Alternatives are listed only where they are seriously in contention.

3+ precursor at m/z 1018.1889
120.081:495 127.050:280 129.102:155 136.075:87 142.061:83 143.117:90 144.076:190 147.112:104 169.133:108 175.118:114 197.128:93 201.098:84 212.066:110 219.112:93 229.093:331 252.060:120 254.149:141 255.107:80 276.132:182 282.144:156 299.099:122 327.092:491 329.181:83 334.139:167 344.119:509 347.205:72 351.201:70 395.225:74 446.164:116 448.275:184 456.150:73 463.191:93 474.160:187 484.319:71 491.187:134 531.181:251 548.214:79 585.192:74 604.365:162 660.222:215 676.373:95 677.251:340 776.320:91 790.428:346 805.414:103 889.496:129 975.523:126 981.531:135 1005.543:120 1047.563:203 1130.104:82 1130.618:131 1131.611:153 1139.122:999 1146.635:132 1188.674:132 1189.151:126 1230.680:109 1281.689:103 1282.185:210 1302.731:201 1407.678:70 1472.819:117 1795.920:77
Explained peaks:
120.081  immonium F
129.102  y1-H2O
144.076  a1
147.112  y1
169.133  internal VP-CO
197.128  internal VP
201.098  a2
212.066  b2-NH3
229.093  b2
254.149  internal VPG
327.092  b3-NH3
334.139  internal FGE
344.119  b3
448.275  y4
463.191  a4
474.160  b4-NH3
491.187  b4
531.181  b5-NH3
548.214  b5
604.365  y6
660.222  b6-NH3
677.251  b6
776.320  b7
790.428  y8
889.496  y9
1005.543  y21 2+
1047.563  y11
1130.618  y24-NH3 2+
1139.122  y24 2+
1146.635  y12
1281.689  y27 2+
1282.185  y27 2+ isotope
1302.731  y14
1472.819  y16
Proposed peptide: (+57.02)-NGDFGEVPGITLGHEGIGVVSAVGEGVTSLK (confidence 60%)

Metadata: Proteins were digested with trypsin. Peptides were fragmented with HCD and the spectra were recorded on Q Exactive HF.